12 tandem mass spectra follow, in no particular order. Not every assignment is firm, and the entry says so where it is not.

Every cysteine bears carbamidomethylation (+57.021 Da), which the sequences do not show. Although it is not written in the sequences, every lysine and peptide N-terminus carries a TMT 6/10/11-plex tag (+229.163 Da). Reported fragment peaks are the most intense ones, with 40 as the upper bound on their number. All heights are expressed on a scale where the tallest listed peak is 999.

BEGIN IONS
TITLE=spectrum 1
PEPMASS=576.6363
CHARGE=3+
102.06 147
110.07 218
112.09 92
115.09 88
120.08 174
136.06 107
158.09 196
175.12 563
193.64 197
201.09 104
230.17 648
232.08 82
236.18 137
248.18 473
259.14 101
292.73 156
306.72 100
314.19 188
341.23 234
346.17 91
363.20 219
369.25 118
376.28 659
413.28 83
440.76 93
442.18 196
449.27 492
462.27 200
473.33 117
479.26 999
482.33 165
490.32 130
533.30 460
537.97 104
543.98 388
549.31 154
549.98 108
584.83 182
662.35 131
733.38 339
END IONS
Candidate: RLLS[Phospho]TDAEAVSTR, very likely, 85% / RLLST[Phospho]DAEAVSTR, long shot, 10%
Ions assigned for the leading candidate: 102.06 = Imm-E; 112.09 = Imm-R-NH3; 158.09 = y1-NH3; 175.12 = y1; 193.64 = b1++; 201.09 = internal-AE; 230.17 = intact tag; 259.14 = y2-NH3; 306.72 = b3++; 341.23 = b4-H3PO4++; 346.17 = y3-NH3; 363.20 = y3; 449.27 = b6-H3PO4++; 462.27 = y4; 482.33 = b2-NH3; 533.30 = y5; 543.98 = parent-H3PO4+++; 549.31 = b8-H3PO4++; 584.83 = b9-H3PO4++; 662.35 = y6; 733.38 = y7

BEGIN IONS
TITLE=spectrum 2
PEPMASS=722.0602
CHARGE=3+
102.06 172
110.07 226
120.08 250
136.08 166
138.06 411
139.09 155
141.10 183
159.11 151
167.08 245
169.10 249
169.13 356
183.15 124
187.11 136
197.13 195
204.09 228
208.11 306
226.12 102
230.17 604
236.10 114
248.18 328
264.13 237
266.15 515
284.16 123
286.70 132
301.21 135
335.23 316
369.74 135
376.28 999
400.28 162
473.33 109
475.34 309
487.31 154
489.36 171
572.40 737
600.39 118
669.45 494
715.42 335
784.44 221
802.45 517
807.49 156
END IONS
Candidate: AVSLDSPVSVGSS[Phospho]PPVK, likely, 75% / AVSLDSPVSVGS[Phospho]SPPVK, long shot, 10% / AVSLDSPVS[Phospho]VGSSPPVK, long shot, 10%
Ions assigned for the leading candidate: 159.11 = internal-VS-CO; 169.10 = internal-VS-H2O; 169.13 = internal-PV-CO; 187.11 = internal-VS; 197.13 = internal-PV; 230.17 = intact tag; 266.15 = internal-SPV-H2O; 284.16 = internal-SPV; 286.70 = y3++; 301.21 = b1; 335.23 = y4++; 369.74 = y5-H3PO4++; 376.28 = y1; 400.28 = b2; 475.34 = y2; 487.31 = b3; 572.40 = y3; 600.39 = b4; 669.45 = y4; 715.42 = b5; 784.44 = b6-H2O; 802.45 = b6

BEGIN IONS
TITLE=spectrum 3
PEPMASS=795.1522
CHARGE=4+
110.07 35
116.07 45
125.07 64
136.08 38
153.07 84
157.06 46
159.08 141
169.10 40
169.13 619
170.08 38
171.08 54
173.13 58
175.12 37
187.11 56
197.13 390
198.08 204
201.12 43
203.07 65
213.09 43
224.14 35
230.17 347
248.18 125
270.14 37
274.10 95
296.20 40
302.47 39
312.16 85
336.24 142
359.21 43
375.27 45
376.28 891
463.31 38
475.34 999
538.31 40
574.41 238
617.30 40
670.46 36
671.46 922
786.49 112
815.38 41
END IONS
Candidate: no confident match

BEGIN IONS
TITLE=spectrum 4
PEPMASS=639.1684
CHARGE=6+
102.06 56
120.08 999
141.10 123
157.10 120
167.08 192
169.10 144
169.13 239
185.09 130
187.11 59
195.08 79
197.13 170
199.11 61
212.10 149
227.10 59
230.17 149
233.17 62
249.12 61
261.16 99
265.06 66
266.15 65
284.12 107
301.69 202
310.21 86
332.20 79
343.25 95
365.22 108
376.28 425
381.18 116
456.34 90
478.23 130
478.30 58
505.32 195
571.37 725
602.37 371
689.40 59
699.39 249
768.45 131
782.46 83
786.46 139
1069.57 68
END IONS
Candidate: no reliable match

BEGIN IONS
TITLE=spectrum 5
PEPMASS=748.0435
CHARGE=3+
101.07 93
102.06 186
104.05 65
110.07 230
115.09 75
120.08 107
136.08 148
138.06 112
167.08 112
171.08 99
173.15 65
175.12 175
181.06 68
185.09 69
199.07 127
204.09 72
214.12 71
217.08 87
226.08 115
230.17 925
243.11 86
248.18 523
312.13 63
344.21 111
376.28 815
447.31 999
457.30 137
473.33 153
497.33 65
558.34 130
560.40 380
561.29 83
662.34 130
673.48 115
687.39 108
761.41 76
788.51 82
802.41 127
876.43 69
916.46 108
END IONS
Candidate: NLTEDNS[Phospho]QNQDLIAK picked at isotope +1, near certain, 98%
Ions assigned: 101.07 = Imm-Q; 102.06 = Imm-E; 230.17 = intact tag; 243.11 = internal-QN; 344.21 = b1; 376.28 = y1; 447.31 = y2; 457.30 = b2; 558.34 = b3; 560.40 = y3; 673.48 = y4; 687.39 = b4; 788.51 = y5; 802.41 = b5; 916.46 = b6

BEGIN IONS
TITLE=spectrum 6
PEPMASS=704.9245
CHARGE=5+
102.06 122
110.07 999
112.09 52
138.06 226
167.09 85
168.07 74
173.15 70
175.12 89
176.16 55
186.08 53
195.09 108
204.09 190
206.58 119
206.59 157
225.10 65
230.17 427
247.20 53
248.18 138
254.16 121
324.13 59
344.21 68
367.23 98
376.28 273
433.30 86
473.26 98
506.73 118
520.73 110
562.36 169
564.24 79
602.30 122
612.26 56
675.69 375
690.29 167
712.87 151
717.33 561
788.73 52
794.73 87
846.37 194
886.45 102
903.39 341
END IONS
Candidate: no peptide assigned

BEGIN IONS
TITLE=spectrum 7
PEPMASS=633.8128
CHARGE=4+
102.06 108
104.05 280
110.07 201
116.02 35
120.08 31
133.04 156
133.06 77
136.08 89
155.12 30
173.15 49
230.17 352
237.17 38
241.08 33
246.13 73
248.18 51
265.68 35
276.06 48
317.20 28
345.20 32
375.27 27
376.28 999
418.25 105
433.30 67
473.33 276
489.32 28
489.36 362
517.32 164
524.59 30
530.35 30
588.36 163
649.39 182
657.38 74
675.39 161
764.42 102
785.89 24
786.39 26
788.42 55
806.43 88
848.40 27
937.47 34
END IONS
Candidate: STVASMMHRQET[Phospho]VDCLK picked at isotope +1, near certain, 98%
Ions assigned: 102.06 = Imm-E; 104.05 = Imm-M; 110.07 = Imm-H; 133.04 = Imm-C(cam); 230.17 = intact tag; 276.06 = internal-DC; 317.20 = b1; 376.28 = y1; 418.25 = b2; 489.32 = a3; 489.36 = y2; 517.32 = b3; 588.36 = b4; 649.39 = y3; 657.38 = b5-H2O; 675.39 = b5; 764.42 = y4; 785.89 = b12-H3PO4++; 786.39 = b12-H3PO4++ M+1; 788.42 = b6-H2O; 806.43 = b6; 937.47 = b7

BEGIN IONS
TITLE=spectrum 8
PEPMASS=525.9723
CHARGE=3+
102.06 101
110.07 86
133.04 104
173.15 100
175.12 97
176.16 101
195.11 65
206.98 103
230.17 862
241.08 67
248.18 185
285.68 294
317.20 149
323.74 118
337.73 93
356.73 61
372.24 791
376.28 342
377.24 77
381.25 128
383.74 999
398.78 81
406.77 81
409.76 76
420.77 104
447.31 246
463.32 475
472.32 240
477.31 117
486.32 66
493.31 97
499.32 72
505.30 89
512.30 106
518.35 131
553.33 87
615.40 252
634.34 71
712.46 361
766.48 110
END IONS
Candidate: SPRIT[Phospho]PPAAK, near certain, 99%
Ions assigned: 195.11 = internal-PP; 230.17 = intact tag; 285.68 = b3++; 317.20 = b1; 356.73 = y5++; 376.28 = y1; 383.74 = b5-H3PO4++; 447.31 = y2; 493.31 = parent-H3PO4+++; 518.35 = y3; 553.33 = b3-NH3; 615.40 = y4; 712.46 = y5; 766.48 = b5-H3PO4

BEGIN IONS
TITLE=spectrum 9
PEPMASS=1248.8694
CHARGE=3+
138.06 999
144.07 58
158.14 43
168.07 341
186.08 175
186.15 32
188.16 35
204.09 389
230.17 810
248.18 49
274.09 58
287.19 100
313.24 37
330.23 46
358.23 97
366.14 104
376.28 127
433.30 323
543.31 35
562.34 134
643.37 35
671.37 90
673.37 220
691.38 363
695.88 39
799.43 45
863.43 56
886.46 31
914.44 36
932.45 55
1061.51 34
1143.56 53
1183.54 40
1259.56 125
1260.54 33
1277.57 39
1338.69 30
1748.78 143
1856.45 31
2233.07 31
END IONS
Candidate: no reliable match

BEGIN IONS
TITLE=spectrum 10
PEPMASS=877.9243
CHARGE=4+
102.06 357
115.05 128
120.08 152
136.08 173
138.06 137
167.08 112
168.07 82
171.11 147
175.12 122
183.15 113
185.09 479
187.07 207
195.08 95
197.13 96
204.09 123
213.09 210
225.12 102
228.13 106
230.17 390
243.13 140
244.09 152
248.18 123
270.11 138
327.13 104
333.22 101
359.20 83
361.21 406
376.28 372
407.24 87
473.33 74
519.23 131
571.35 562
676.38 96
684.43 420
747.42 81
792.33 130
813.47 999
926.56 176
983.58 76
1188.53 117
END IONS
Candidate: no peptide assigned

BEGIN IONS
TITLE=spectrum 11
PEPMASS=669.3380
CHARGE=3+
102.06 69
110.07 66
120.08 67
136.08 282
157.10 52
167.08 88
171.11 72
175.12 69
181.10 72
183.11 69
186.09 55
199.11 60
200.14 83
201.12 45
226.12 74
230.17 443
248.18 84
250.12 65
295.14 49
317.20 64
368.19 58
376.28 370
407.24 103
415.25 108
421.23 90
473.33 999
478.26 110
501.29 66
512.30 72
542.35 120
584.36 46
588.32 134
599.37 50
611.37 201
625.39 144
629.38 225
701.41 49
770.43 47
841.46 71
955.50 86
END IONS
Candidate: SPSSLS[Phospho]ANIISS[Phospho]PK, very likely, 95% / SPSSLS[Phospho]ANIIS[Phospho]SPK, long shot, 5%
Ions assigned for the leading candidate: 183.11 = internal-SL-H2O; 186.09 = internal-AN; 201.12 = internal-SL; 230.17 = intact tag; 317.20 = b1; 376.28 = y1; 473.33 = y2; 501.29 = b3; 542.35 = y3-H3PO4; 588.32 = b4; 629.38 = y4-H3PO4; 701.41 = b5; 770.43 = b6-H3PO4; 841.46 = b7-H3PO4; 955.50 = b8-H3PO4

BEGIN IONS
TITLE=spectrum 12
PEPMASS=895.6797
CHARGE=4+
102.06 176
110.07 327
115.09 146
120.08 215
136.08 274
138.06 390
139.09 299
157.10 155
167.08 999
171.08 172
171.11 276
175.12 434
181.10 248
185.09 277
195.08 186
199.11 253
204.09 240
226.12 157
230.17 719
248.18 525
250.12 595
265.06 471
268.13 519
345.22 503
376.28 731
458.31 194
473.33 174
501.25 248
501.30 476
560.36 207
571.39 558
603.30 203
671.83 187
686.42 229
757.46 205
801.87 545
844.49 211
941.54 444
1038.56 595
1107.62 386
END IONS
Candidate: unidentified

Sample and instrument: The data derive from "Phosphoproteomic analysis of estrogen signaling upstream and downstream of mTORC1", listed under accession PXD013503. This one is from Homo sapiens. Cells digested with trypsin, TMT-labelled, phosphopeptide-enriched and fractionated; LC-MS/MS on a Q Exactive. Spectra were acquired on Q Exactive.